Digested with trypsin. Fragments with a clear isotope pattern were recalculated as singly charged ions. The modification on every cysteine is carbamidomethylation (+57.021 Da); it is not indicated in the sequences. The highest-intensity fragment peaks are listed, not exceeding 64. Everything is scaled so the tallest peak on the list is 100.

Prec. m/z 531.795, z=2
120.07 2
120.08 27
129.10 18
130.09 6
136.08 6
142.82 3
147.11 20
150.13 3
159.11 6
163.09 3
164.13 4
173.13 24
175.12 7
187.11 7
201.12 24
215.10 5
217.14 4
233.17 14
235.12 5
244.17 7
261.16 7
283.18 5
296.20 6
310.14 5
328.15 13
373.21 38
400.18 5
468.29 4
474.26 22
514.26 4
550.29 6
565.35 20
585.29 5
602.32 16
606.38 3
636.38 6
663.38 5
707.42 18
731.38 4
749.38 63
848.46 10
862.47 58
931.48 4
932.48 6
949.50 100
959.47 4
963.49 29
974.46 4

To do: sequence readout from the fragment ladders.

A neutral mass of 1061.575 Da follows from the precursor at m/z 531.795 with charge 2+.

Take water plus a proton (19.018) as the start and read the y series from the C-terminus:
y1 147.11: +128.09 = K
y3 373.21: +226.10 = a gap that could be E + P
y4 474.26: +101.05 = T
y5 602.32: +128.06 = Q
y6 749.38: +147.06 = F
y7 862.47: +113.09 = L/I
y8 949.50: +87.03 = S
The gap from the last y ion to the whole peptide (MH+) is 113.08, which corresponds to L/I

Partial sequence: LSLFQT[226.10 Da]K. Mass does not tell L from I, so L stands for either.

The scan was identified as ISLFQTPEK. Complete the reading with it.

PE accounts for the 226.10 gap (calc. 226.095).
The peptide's calculated mass is 1061.576 Da.

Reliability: secure, 99%
Fragment ions:
- 120.08: imm(F)
- 129.10: y1-H2O
- 130.09: y1-NH3
- 147.11: y1
- 173.13: a2
- 201.12: b2
- 233.17: internal-LF-CO
- 261.16: internal-LF
- 296.20: b3-H2O
- 310.14: internal-TPE-H2O
- 328.15: internal-TPE
- 373.21: y3
- 474.26: y4
- 585.29: y5-NH3
- 602.32: y5
- 749.38: y6
- 862.47: y7
- 932.48: y8-NH3
- 949.50: y8